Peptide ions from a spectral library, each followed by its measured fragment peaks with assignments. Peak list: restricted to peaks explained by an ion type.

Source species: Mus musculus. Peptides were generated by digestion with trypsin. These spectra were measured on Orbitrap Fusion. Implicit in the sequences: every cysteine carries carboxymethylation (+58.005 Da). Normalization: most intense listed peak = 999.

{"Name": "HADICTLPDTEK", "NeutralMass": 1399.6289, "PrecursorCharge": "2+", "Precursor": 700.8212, "mz": [129.10, 130.09, 147.11, 181.11, 183.15, 209.10, 211.14, 213.09, 258.15, 276.15, 296.12, 306.12, 314.13, 324.13, 377.20, 409.22, 437.21, 443.18, 554.24, 571.28, 589.28, 598.23, 681.27, 691.82, 692.32, 784.36, 794.35, 803.42, 812.36, 964.43, 1024.44, 1077.51, 1192.54, 1254.52, 1255.53, 1263.58], "intensity": [139, 134, 262, 369, 47, 999, 61, 71, 94, 101, 72, 124, 78, 299, 302, 63, 231, 66, 56, 108, 906, 114, 122, 228, 251, 138, 226, 164, 411, 384, 125, 206, 719, 62, 66, 421], "ion": ["y1-H2O", "y1-NH3", "y1", "a2", "int LP-CO", "b2", "int LP", "int PD", "y2-H2O", "y2", "int PDT-H2O", "b3-H2O", "int PDT", "b3", "y3", "a4", "b4", "int PDTE", "b10-H2O(2+)", "y5-H2O", "y5", "b5", "b6-H2O", "prec-H2O(2+)", "prec-H2O(2+) iso1", "a7", "b7-H2O", "y7", "b7", "y8", "b9", "y9", "y10", "b11", "b11 iso1", "y11"]}
Confidence: near certain, 99%